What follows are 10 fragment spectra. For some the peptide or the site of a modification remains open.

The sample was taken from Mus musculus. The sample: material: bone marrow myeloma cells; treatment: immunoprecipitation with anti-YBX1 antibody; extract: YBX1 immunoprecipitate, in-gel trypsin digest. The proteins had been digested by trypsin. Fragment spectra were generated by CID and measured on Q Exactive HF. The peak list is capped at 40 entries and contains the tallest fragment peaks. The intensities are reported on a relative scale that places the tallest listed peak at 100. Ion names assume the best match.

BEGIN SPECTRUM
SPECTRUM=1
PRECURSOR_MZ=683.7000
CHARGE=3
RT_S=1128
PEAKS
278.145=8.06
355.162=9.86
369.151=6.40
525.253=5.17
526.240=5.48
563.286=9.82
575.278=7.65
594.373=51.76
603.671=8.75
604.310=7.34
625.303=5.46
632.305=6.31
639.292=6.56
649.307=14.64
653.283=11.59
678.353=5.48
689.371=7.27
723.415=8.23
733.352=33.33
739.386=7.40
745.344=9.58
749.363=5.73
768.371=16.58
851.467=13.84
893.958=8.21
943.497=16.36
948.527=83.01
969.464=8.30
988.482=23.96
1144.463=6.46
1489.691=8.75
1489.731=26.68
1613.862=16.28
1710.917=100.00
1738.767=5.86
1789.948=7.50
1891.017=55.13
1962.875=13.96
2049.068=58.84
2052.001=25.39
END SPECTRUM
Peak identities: y5 = 594.373, y6 +E = 723.415, y7 +Q = 851.467, y8 +P = 948.527, y15 = 1613.862, y16 +P = 1710.917, y18 +T[-18.0106]P = 1891.017, b7 = 604.310, b8 +E = 733.352, b11 +PAS = 988.482, y17-H2O = 1789.948, prec = 2049.068, internal PQE = 355.162, internal PPAEPA = 563.286
Match: SAT[-18.0106]PPPAEPASLPQEPPKPR
Estimated probability: 45%
Other candidates: S[-18.0106]ATPPPAEPASLPQEPPKPR 35%

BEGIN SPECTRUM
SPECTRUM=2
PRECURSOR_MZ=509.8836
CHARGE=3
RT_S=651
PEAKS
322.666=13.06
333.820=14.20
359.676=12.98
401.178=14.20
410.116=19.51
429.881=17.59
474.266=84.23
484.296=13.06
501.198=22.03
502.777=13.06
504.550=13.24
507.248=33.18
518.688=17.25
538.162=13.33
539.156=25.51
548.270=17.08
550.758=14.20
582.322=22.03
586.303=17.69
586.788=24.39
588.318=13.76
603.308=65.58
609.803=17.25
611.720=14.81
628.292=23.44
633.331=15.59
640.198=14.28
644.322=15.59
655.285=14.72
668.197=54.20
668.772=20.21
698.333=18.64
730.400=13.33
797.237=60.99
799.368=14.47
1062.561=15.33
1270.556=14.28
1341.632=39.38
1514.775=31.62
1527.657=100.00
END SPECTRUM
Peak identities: y4 = 474.266, y5 +E = 603.308, y10^2 = 628.292, b3 +C[+39.9949]EH = 410.116, b4 +E = 539.156, b5 +E = 668.197, b6 +E = 797.237, y9-H2O^2 = 550.758, b8-H2O^2 = 518.688, a5 = 640.198
Match: C[+39.9949]EHEEEKEGLER
Estimated probability: 75%

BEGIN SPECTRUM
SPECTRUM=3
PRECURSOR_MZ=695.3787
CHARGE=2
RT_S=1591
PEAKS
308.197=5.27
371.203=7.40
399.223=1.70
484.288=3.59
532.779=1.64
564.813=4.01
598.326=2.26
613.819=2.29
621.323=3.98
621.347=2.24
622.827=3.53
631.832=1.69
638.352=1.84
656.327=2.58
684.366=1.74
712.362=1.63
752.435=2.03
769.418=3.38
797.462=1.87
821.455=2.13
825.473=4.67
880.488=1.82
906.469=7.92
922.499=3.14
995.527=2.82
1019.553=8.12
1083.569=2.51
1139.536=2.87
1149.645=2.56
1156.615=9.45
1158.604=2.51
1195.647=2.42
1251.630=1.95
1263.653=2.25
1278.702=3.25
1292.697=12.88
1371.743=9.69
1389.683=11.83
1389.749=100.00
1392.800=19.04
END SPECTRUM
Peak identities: y3 +HSK = 371.203, y4 +I = 484.288, y5 +H = 621.347, y9 = 995.527, y11 +LS = 1195.647, y11^2 = 598.326, y12 +P = 1292.697, b3 +PPL = 308.197, b7 = 656.327, b9 +LH = 906.469, b10 +I = 1019.553, b11 +H = 1156.615, y10-H2O^2 = 532.779, prec = 1389.749
Match: PPLSSSSLHIHSK
Estimated probability: 99%

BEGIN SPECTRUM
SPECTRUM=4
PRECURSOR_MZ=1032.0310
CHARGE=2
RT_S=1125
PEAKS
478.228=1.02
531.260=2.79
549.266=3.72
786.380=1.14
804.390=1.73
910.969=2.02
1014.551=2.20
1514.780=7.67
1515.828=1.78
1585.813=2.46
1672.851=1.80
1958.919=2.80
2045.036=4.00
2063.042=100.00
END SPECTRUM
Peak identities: y9 = 1014.551, y15 = 1514.780, y16 +A = 1585.813, y17 +S = 1672.851, b5 = 478.228, b6 +A = 549.266, b9 +PSA = 804.390, b6-H2O = 531.260, b9-H2O = 786.380, prec = 2063.042
Match: GSVFSAPSASGTPNK[+57.0215]ETAGLK
Estimated probability: 20%
Other candidates: GSVFSAPSASGTPNKE[+57.0215]TAGLK 15%

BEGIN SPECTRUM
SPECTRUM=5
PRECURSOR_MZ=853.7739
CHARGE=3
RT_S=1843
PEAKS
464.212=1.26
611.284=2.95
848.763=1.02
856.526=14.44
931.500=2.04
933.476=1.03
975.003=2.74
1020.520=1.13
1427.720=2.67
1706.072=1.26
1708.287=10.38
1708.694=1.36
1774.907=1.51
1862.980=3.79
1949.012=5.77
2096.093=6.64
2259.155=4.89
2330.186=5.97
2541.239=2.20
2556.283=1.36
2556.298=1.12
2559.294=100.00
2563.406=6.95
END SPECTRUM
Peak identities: y15^2 = 931.500, y16 +S = 1949.012, y16^2 = 975.003, y17 +F = 2096.093, y18 +Y = 2259.155, y19 +A = 2330.186, b4 = 464.212, b5 +F = 611.284, b12 = 1427.720, b15 +LSF = 1774.907, prec = 2559.294
Match: TQAYFSPERPLHLSFTHLVC[+57.0215]R
Estimated probability: 90%

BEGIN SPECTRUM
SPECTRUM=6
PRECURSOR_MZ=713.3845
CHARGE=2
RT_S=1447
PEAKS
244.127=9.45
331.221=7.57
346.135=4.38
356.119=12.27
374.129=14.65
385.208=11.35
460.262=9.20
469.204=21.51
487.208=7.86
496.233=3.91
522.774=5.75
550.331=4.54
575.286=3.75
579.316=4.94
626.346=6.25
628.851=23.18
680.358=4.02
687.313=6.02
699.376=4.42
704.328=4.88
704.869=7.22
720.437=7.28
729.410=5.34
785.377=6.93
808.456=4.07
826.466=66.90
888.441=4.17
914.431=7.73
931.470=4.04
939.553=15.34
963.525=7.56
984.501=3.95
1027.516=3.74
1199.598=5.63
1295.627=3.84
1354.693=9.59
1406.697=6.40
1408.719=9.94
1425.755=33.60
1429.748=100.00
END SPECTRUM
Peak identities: y6 = 729.410, y7 +P = 826.466, y8 +L = 939.553, b3 +[+57.0215]-DNS = 374.129, b4 +I = 487.208, y7-H2O = 808.456, b3-H2O = 356.119, b4-H2O = 469.204, a3 = 346.135, prec-NH3^2 = 704.869, prec = 1425.755, internal PPLDKE = 680.358
Match: [+57.0215]-DNSILPPLDKEK
Estimated probability: 30%
Other candidates: D[+57.0215]NSILPPLDKEK 5%

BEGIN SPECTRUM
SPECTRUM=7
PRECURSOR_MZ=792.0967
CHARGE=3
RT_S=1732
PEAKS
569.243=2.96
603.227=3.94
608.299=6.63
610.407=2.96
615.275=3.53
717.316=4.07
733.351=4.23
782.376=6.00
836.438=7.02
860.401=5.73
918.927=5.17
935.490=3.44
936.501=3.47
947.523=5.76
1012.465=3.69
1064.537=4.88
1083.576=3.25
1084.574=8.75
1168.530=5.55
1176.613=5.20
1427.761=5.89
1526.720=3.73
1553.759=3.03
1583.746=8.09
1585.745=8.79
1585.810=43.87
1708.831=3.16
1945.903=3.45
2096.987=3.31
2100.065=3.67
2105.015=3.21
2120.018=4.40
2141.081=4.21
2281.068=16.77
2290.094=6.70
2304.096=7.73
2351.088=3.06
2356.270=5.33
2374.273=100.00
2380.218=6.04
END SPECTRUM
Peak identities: y9 = 947.523, y10 +H = 1084.574, b9 = 836.438, b10 +V = 935.490, b11 +E = 1064.537, b14 +IIH = 1427.761, b21 = 2100.065, prec = 2374.273, b10 13C = 936.501
Match: PPSQAAGINVEIIHSEASANLKK
Estimated probability: 85%

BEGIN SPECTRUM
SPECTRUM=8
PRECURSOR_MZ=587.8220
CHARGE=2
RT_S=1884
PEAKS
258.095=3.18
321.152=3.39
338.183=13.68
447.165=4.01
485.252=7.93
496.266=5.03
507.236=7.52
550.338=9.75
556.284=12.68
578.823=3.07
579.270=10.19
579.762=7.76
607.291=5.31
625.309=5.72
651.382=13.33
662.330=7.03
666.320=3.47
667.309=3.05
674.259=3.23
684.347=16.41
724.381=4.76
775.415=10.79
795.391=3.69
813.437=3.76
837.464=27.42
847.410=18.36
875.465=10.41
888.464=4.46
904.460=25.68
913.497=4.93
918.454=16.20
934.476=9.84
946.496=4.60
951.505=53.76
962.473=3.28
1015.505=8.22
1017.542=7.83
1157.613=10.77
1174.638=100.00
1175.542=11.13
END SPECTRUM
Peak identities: y5 = 625.309, y6 +V = 724.381, y7 +L = 837.464, b3 +IHS = 338.183, b5 +LV = 550.338, b6 +T = 651.382, y4-NH3 = 507.236, y5-H2O = 607.291, prec-H2O^2 = 578.823, prec = 1174.638
Match: IHSLVTM[+15.9949]KVM
Estimated probability: 40%
Other candidates: IHSLVTMKVM[+15.9949] 25%

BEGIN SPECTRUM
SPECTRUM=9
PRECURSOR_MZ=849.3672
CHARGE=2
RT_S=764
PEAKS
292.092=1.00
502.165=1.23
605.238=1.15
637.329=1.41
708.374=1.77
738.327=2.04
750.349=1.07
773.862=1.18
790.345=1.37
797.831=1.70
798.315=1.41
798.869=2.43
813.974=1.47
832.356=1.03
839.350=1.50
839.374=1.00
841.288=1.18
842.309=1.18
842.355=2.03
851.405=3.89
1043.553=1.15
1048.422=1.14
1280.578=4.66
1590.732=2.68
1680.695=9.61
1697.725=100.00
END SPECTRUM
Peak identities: y5 = 708.374, y10 = 1280.578, prec = 1697.725
Match: SSQDAEEQDREFEK
Estimated probability: 60%

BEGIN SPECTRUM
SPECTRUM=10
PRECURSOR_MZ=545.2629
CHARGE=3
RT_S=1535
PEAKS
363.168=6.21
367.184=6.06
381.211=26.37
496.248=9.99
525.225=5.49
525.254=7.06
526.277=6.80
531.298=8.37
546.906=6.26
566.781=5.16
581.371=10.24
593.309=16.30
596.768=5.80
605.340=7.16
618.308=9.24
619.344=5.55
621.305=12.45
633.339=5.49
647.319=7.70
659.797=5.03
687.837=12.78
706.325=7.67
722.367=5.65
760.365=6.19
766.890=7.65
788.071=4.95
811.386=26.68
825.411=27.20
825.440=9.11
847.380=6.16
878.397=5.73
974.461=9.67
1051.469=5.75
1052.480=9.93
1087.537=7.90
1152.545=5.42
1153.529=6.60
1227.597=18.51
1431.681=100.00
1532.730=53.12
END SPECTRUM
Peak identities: y3 +YAK = 381.211, y4 +D = 496.248, y7 +DSL = 811.386, y8 +Y = 974.461, y9 +I = 1087.537, y12^2 +VGM = 687.837, y13 +G = 1431.681, y14 +T = 1532.730
Match: TTGVGMIYDSLDYAK
Estimated probability: 75%